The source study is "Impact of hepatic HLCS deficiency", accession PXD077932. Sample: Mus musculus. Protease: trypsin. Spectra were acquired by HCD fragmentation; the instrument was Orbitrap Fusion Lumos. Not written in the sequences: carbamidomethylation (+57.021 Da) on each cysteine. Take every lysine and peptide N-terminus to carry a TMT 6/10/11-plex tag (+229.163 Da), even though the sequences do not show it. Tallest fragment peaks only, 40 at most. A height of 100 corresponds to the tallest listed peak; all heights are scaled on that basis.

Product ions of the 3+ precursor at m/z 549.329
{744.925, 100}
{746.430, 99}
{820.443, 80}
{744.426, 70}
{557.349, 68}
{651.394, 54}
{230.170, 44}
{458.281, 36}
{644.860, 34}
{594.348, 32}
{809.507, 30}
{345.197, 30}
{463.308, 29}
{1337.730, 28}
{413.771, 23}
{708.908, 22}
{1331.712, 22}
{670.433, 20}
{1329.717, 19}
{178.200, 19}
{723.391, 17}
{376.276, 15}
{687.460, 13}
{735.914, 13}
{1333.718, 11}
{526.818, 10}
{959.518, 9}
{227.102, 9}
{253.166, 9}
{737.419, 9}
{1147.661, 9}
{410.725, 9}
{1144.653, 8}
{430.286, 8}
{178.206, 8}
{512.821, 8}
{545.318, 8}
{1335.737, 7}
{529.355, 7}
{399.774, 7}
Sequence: DIVLRPEMSK
Assignment confidence: 99%
Elemental formula: C67[13C]8H130N16[15N]2O20S
Theoretical neutral mass: 1644.9639 Da
Backbone bonds with an ion: 9 of 9
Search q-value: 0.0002
Neutral mass: 1644.965 Da
Residues the ladder does not order: none
Interpreted peaks:
{744.925, 100} [?]
{746.430, 99} [?]
{820.443, 80} [y5]
{744.426, 70} [?]
{557.349, 68} [b3]
{651.394, 54} [y9++]
{230.170, 44} [whole tag]
{458.281, 36} [b2]
{644.860, 34} [?]
{594.348, 32} [y3]
{809.507, 30} [b5-NH3]
{345.197, 30} [b1]
{463.308, 29} [y2]
{1337.730, 28} [?]
{413.771, 23} [b5++]
{708.908, 22} [?]
{1331.712, 22} [?]
{670.433, 20} [b4]
{1329.717, 19} [?]
{178.200, 19} [?]
{723.391, 17} [y4]
{376.276, 15} [y1]
{687.460, 13} [?]
{735.914, 13} [?]
{1333.718, 11} [?]
{526.818, 10} [b7++]
{959.518, 9} [y6-NH3]
{227.102, 9} [internal PE]
{253.166, 9} [?]
{737.419, 9} [?]
{1147.661, 9} [?]
{410.725, 9} [y5++]
{1144.653, 8} [?]
{430.286, 8} [a2]
{178.206, 8} [?]
{512.821, 8} [?]
{545.318, 8} [y7++]
{1335.737, 7} [?]
{529.355, 7} [a3]
{399.774, 7} [?]